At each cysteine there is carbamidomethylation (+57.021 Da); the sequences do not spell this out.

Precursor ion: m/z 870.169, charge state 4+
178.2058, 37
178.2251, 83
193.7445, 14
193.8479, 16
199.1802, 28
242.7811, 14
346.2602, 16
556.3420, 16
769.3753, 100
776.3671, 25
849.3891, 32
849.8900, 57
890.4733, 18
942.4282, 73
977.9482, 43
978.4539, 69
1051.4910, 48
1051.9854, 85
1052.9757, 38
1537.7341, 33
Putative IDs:
#1 LISK(gg)PVASDSTYFAWCPDGEHILTATCAPR - 60%
Observed mass: 3476.647 Da
Peaks accounted for:
  769.3753 y14^2
  1051.9854 y18^2+i
  942.4282 y16^2
  978.4539 y17^2+i
  849.8900 y15^2+i
  1051.4910 y18^2
  977.9482 y17^2
  1537.7341 y14
  849.3891 y15^2
  199.1802 a2
  776.3671 y7
  556.3420 b4

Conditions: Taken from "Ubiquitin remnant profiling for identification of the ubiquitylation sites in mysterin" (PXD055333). Taxon: Homo sapiens. Experimental condition: strain: HEK293T; material: cells; genotype: mysterin RZ finger mutant (H4509A) overexpression; extract: K-ε-GG ubiquitin remnant peptide enrichment. Cleaved with trypsin. Note that the data were acquired on Orbitrap Fusion Lumos with HCD fragmentation.